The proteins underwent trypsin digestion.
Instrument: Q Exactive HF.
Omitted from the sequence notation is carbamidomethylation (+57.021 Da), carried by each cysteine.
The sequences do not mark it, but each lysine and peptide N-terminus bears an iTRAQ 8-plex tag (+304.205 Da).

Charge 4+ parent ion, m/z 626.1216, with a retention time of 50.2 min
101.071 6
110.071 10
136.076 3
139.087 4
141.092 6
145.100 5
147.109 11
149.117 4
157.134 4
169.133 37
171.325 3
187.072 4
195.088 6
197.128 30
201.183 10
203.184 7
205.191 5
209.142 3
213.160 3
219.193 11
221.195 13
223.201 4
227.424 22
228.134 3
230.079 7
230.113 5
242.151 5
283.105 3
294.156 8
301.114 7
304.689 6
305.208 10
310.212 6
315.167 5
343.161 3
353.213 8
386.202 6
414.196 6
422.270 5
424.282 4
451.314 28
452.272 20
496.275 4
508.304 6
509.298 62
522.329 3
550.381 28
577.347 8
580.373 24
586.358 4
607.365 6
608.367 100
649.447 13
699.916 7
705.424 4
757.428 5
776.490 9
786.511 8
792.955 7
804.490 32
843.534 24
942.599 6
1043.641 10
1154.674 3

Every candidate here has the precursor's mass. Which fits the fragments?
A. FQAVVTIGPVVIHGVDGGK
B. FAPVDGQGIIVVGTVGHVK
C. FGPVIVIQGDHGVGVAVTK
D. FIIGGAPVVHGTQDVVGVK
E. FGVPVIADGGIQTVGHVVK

Best fit: E
The b and y ion matches total 1 for A, 4 for B, 5 for C, 2 for D and 17 for E.

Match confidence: 0.99
Annotation:
| m/z | ion |
|---|---|
| 101.071 | Q immonium |
| 110.071 | H immonium |
| 169.133 | internal VP-CO |
| 187.072 | internal AD |
| 195.088 | internal GH |
| 197.128 | internal VP |
| 213.160 | internal VI |
| 228.134 | internal GGI |
| 230.113 | internal QT |
| 242.151 | internal IQ |
| 294.156 | internal VGH |
| 301.114 | internal ADGG |
| 305.208 | cleaved tag |
| 310.212 | internal PVI |
| 343.161 | internal DGGI |
| 386.202 | internal QTVG |
| 422.270 | y5(2+) |
| 424.282 | a1 |
| 451.314 | y1 |
| 452.272 | b1 |
| 496.275 | internal PVIAD |
| 509.298 | b2 |
| 522.329 | y7(2+) |
| 550.381 | y2 |
| 577.347 | y8-H2O(2+) |
| 580.373 | a3 |
| 586.358 | y8(2+) |
| 608.367 | b3 |
| 649.447 | y3 |
| 699.916 | y11(2+) |
| 705.424 | b4 |
| 757.428 | y12(2+) |
| 776.490 | a5 |
| 786.511 | y4 |
| 792.955 | y13(2+) |
| 804.490 | b5 |
| 843.534 | y5 |
| 942.599 | y6 |
| 1043.641 | y7 |
| 1154.674 | y8-NH3 |